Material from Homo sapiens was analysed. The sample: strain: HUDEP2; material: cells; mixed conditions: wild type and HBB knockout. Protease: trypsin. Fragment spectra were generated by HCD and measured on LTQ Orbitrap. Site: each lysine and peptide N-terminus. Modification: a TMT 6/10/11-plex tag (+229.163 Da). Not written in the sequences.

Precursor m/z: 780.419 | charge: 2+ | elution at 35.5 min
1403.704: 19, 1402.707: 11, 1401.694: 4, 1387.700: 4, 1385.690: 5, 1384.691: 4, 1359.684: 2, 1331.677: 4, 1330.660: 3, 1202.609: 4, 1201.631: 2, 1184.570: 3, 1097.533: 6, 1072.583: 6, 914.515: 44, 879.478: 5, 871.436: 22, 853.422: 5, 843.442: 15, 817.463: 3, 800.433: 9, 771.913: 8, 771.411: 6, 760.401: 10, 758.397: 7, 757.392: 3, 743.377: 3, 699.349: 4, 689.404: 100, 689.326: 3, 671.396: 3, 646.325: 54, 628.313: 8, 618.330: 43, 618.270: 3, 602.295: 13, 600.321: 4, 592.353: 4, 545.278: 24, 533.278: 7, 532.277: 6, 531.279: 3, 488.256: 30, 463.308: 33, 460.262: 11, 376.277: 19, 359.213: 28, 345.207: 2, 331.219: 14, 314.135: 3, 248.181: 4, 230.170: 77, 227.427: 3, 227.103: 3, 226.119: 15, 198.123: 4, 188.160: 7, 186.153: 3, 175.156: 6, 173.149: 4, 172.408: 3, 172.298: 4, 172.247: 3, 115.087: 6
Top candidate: EEGTPQPESK 0.99
Modifications: only the fixed ones
Elemental formula: C61[13C]8H112N14[15N]2O24
Explained intensity: 78%
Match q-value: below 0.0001
Protein match: AT-rich interactive domain-containing protein 1B (ARID1B, Q8NFD5)
Organism: Homo sapiens
Order not shown by the fragments: none
Fragment assignments:
y1 +K	376.28
y2 +S	463.31
y3 +E	592.35
y4 +P	689.40
y5 +Q	817.46
y6 +P	914.52
y8 +GT	1072.58
y9 +E	1201.63
b1 +E	359.21
b2 +E	488.26
b3 +G	545.28
b4 +T	646.33
b5 +P	743.38
b6 +Q	871.44
b8 +PE	1097.53
b9 +S	1184.57
y4-H2O	671.40
y5-NH3	800.43
b4-H2O	628.31
b6-H2O	853.42
a1	331.22
a2	460.26
a4	618.33
a6	843.44
precursor-H2O²⁺	771.41
precursor-NH3²⁺	771.91
internal PQ-CO	198.12
internal PQ	226.12
internal PE	227.10
internal PES	314.14
tag ion	230.17